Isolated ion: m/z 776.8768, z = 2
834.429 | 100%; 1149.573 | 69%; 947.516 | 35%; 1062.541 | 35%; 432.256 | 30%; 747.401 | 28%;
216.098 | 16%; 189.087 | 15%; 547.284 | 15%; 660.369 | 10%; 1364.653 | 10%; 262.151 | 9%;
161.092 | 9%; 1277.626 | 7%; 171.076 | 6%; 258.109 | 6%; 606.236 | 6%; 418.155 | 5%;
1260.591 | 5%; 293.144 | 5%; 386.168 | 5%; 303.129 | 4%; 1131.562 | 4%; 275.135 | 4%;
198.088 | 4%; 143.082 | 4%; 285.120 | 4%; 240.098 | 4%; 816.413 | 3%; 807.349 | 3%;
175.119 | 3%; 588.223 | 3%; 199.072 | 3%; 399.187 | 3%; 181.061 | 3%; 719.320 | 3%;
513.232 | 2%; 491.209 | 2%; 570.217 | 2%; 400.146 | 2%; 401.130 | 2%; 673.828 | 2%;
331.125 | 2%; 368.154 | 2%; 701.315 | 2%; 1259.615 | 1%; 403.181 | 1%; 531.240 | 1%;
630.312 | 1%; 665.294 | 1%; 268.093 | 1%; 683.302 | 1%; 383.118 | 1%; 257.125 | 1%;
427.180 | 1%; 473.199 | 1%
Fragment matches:
mz,ion
175.12,y1 +R
262.15,y2 +S
432.26,y4 +GL
547.28,y5 +D
660.37,y6 +I
747.40,y7 +S
834.43,y8 +S
947.52,y9 +I
1062.54,y10 +D
1149.57,y11 +S
1277.63,y12 +Q
1364.65,y13 +S
189.09,b2 +TS
491.21,b5 +SQS
606.24,b6 +D
719.32,b7 +I
816.41,y8-H2O
1131.56,y11-H2O
1259.62,y12-H2O
630.31,y12-H2O^2+
673.83,y13-H2O^2+
171.08,b2-H2O
258.11,b3-H2O
386.17,b4-H2O
473.20,b5-H2O
588.22,b6-H2O
701.32,b7-H2O
161.09,a2
198.09,internal SQ-H2O
216.10,internal SQ
285.12,internal SSQ-H2O
303.13,internal SSQ
331.13,internal QSD
403.18,internal SDIS
418.16,internal SQSD
Best candidate: TSSQSDISSIDGLSR
Conf.: near certain, 99%
Calculated mass: 1551.7376 Da | Matched intensity: 90% | From protein: APP protein (app, Q50JB7) | Residues: 68-82 | Measured neutral mass: 1551.739 Da | Residues whose order the peaks leave open: T1-S2, G12-L13

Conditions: The sample was taken from Sordaria macrospora. Digestion: trypsin.